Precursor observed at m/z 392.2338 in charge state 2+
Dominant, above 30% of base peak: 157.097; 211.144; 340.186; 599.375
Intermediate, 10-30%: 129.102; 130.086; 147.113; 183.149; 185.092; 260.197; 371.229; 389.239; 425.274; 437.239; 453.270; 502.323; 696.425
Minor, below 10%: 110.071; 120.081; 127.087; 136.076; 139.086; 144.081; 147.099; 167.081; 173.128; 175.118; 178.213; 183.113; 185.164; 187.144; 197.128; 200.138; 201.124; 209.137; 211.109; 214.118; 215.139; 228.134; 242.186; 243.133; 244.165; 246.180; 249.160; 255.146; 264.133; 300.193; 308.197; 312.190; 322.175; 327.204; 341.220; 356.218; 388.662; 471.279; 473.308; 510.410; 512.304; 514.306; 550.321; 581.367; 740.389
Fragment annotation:
ion	m/z
a2	157.097
y5	599.375
PLE internal	340.186
PL internal	211.144
y2	260.197
PL-CO internal	183.149
y1	147.113
y3-H2O	371.229
y6	696.425
b2	185.092
PLEI internal	453.270
y1-H2O	129.102
y4	502.323
y3	389.239
PPLE internal	437.239
y1-NH3	130.086
LE internal	243.133
y5^2	300.193
LE-CO internal	215.139
y2-H2O	242.186
y5-H2O	581.367
PPLEI internal	550.321
b3-H2O	264.133
LEI internal	356.218
PPL internal	308.197
PLE-H2O internal	322.175
b2-H2O	167.081
Suggested sequence: SPPLEIK
Estimated confidence: confident, 99%
Could also be: none found
Mods: none
Elemental formula: C36H62N8O11
Bond coverage: 6 of 6
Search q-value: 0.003
Measured neutral mass: 782.453 Da
Stretches of unproven order: none

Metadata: Cleavage enzyme: trypsin. Instrument: Orbitrap Fusion Lumos.